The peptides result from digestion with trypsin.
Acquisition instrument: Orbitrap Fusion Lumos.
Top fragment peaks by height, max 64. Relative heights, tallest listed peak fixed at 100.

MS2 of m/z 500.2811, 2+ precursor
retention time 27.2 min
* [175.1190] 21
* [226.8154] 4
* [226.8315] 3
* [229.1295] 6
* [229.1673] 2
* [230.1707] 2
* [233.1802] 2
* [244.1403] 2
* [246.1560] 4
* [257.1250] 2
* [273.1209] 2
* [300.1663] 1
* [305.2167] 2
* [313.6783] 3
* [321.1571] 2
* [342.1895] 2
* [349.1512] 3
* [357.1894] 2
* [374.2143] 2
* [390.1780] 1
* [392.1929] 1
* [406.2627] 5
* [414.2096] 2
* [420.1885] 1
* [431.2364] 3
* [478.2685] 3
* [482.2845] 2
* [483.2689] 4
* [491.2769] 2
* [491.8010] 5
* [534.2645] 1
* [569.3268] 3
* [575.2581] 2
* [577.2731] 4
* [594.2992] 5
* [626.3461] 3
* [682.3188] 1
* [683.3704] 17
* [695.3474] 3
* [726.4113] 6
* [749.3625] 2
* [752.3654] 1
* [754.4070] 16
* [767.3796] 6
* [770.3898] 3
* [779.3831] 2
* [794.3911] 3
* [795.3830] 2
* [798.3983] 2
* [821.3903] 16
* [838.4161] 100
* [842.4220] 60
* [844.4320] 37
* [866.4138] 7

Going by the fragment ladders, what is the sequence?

The precursor's neutral mass is 998.548 Da, given m/z 500.2811 and charge 2+.

In the y series, reading runs from the C-terminus and begins at water plus a proton (19.018):
y1 175.1190: +156.1012 = R
y2 246.1560: +71.0370 = A
y 374.2143: +128.0583 = maybe Q, or A + G; order not shown
y 431.2364: +57.0221 = G
y 594.2992: +163.0628 = Y
Gap from the last y ion to MH+: 405.26 = T with the terminal +304.21

b series, N-terminal residue first, counted from a proton (1.007):
b1 406.2627: +405.2554 = T with the terminal +304.21
b2 569.3268: +163.0641 = Y
b3 626.3461: +57.0193 = G
b4 683.3704: +57.0243 = G
b5 754.4070: +71.0366 = A
From the last b ion up to MH+ less water: 227.14 = maybe A + R, or L/I + N, or Q + V; order not shown

Record: peptide [TMTpro]-TYGGAAR, matched; mass 998.547 Da, calculated.

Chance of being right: 0.99
Peaks accounted for: y1 at 175.1190 | b4 at 683.3704 | b5 at 754.4070 | y2-NH3 at 229.1295 | a5 at 726.4113 | b1 at 406.2627 | y6 at 594.2992 | y6-NH3 at 577.2731 | y2 at 246.1560 | y5 at 431.2364 | b2 at 569.3268 | b3 at 626.3461 | int YGGA at 349.1512 | whole tag at 305.2167 | y4-NH3 at 357.1894 | y5-NH3 at 414.2096 | parent-H2O^2+ at 491.2769 | int GGAA at 257.1250 | y4 at 374.2143 | y3-NH3 at 300.1663